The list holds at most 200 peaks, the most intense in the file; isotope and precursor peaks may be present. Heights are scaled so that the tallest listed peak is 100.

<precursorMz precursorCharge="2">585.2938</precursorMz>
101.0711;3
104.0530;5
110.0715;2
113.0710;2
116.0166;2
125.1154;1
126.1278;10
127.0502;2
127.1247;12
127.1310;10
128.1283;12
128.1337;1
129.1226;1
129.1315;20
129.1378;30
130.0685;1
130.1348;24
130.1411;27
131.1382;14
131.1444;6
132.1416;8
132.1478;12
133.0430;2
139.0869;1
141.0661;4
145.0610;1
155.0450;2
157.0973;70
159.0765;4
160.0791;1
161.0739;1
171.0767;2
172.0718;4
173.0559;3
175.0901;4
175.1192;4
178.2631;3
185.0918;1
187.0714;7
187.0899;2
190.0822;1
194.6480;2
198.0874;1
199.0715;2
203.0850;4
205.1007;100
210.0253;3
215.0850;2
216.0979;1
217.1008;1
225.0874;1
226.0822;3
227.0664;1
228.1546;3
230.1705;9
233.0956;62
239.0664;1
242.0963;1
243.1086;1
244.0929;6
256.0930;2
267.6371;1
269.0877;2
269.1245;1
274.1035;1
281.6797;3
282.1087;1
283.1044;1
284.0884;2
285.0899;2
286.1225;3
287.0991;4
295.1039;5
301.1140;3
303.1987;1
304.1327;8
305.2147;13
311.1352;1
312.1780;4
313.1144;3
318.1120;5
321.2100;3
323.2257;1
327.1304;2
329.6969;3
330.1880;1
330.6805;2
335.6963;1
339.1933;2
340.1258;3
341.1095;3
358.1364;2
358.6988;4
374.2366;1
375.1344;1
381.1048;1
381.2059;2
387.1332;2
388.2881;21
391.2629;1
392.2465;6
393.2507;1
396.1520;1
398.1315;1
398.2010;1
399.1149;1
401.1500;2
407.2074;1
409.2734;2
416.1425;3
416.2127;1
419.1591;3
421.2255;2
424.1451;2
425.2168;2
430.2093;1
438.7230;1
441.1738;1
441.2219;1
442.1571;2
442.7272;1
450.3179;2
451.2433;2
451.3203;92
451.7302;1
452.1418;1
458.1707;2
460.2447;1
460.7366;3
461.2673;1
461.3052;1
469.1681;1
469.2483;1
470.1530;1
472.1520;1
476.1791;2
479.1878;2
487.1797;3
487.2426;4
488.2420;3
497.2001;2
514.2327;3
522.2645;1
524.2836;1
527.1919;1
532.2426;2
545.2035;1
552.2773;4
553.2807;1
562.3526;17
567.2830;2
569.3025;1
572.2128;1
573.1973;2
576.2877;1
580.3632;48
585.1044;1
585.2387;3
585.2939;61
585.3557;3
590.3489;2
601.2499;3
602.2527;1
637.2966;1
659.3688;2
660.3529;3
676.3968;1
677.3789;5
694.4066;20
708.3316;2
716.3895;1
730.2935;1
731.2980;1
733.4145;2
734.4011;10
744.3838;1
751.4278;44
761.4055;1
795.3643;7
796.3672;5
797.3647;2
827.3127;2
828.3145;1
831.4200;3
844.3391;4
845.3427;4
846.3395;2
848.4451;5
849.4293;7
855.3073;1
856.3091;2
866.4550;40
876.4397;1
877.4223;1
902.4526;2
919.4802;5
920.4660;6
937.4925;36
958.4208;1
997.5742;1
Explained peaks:
y1+ +K[+304.2071] 451.3203
y2+ +E 580.3632
y3+ +N 694.4066
y4+ +G 751.4278
y5+ +D 866.4550
y6+ +A 937.4925
y6++ 469.2483
b2+ +TM 233.0956
b3+ +A 304.1327
b4+ +D 419.1591
b5+ +G 476.1791
y2-H2O+ 562.3526
y3-H2O+ 676.3968
y3-NH3+ 677.3789
y4-H2O+ 733.4145
y4-NH3+ 734.4011
y5-H2O+ 848.4451
y5-NH3+ 849.4293
y5-NH3++ 425.2168
y6-H2O+ 919.4802
y6-NH3+ 920.4660
y6-H2O++ 460.2447
y6-NH3++ 460.7366
b2-H2O+ 215.0850
b3-H2O+ 286.1225
b4-H2O+ 401.1500
b5-H2O+ 458.1707
b6-H2O+ 572.2128
b6-NH3+ 573.1973
a2+ 205.1007
prec-H2O++ 576.2877
prec++ 585.2939
int DG-CO 145.0610
int AD-CO 159.0765
int GN 172.0718
int DG 173.0559
int MA-CO 175.0901
int AD 187.0714
int MA 203.0850
int NE-CO 216.0979
int NE-H2O 226.0822
int NE 244.0929
int GNE-H2O 283.1044
int DGN 287.0991
int GNE 301.1140
int MAD 318.1120
int ADGN 358.1364
int MADG 375.1344
int DGNE 416.1425
immonium M 104.0530
tag ion 305.2147
tag reporter 126.1278
tag reporter 127.1247
tag reporter 127.1310
tag reporter 128.1283
tag reporter 128.1337
tag reporter 129.1315
tag reporter 129.1378
tag reporter 130.1348
tag reporter 130.1411
tag reporter 131.1382
tag reporter 131.1444
tag reporter 132.1416
tag reporter 132.1478
int AD-CO M+1 160.0791
Proposed peptide: TMADGNEK[+304.2071] (0.99)
Modified residues: a TMTpro tag on K8 | Chemical formula: C41[13C]7H81N11[15N]2O18S | Mass error: +1.0 ppm | Matched intensity: 71% | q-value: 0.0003 | Species: Mus musculus | Stretches of unproven order: T1-M2

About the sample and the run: Species: Mus musculus. Conditions of this sample: material: heart. The peptides result from digestion with trypsin. MS2 spectra: HCD, acquired on Orbitrap Fusion Lumos.